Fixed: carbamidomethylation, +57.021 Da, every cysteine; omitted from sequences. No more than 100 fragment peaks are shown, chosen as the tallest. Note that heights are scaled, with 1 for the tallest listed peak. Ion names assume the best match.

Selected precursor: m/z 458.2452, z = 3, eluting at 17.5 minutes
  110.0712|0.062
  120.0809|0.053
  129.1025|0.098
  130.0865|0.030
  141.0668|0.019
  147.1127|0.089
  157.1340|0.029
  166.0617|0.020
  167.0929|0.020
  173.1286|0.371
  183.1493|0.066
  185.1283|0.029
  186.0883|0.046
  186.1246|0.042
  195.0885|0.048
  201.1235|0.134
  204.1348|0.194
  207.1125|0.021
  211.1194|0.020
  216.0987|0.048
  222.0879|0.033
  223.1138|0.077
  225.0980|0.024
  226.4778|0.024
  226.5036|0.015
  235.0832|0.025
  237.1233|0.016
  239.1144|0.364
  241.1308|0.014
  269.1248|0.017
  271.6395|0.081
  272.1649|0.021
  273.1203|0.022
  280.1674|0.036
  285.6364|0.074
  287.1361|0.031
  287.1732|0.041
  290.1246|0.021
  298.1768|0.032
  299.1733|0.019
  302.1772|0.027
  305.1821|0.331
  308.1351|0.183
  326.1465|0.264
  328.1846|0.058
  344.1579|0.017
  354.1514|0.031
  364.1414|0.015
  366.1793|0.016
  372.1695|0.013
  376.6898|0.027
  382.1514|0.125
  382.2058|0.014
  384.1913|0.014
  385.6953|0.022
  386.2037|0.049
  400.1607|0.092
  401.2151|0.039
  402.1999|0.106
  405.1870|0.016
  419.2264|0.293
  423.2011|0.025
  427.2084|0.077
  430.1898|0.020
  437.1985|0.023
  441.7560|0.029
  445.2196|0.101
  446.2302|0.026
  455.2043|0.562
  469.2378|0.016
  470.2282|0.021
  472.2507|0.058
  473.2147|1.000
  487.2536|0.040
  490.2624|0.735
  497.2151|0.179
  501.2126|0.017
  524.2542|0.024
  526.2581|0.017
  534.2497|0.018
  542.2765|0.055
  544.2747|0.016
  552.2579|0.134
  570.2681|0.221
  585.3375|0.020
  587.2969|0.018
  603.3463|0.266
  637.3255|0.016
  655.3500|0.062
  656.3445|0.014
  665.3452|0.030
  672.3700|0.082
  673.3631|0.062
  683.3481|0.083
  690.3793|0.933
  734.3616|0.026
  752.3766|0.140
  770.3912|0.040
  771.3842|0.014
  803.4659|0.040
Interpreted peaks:
147.1127	y1 +K
204.1348	y2 +G
305.1821	y3 +T
419.2264	y4 +N
490.2624	y5 +A
603.3463	y6 +L
302.1772	y6^2
690.3793	y7 +S
803.4659	y8 +I
239.1144	b2 +TH
326.1465	b3 +S
473.2147	b4 +F
570.2681	b5 +P
285.6364	b5^2
683.3481	b6 +I
770.3912	b7 +S
385.6953	b7^2
129.1025	y1-18
130.0865	y1-17
186.1246	y2-18
287.1732	y3-18
401.2151	y4-18
402.1999	y4-17
472.2507	y5-18
237.1233	y5-17^2
585.3375	y6-18
672.3700	y7-18
441.7560	y9-18^2
308.1351	b3-18
455.2043	b4-18
552.2579	b5-18
665.3452	b6-18
752.3766	b7-18
376.6898	b7-18^2
211.1194	a2
445.2196	a4
542.2765	a5
157.1340	internal LA-28
173.1286	internal IS-28
185.1283	internal LA
186.0883	internal AN
201.1235	internal IS
216.0987	internal NT
225.0980	internal HS
269.1248	internal ANT-18
273.1203	internal NTG
280.1674	internal PIS-18
287.1361	internal ANT
298.1768	internal PIS
299.1733	internal LAN
344.1579	internal ANTG
372.1695	internal HSF
386.2037	internal SLAN
110.0712	Imm-H
120.0809	Imm-F
Best hit: THSFPISLANTGK
Confidence: firm
PTMs: none
Molecular formula: C61H97N17O19
Precursor error: -0.6 ppm
Intensity explained: 83%
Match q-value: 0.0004
From protein: DNA polymerase alpha-binding protein (CTF4, Q01454)
Residues: 461-473
Organism: Saccharomyces cerevisiae
Observed mass: 1371.714 Da

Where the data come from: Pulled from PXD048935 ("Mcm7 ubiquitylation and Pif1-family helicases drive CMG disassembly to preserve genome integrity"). Sampled organism(s): Saccharomyces cerevisiae. Experimental condition: strain: W303 background; material: cell extract immunoprecipitate; time: mid S-phase; extract: IgG immunoprecipitation, gel lane cut into 40 slices. Proteins were proteolysed with trypsin. What were the spectra measured on? Orbitrap Exploris 480.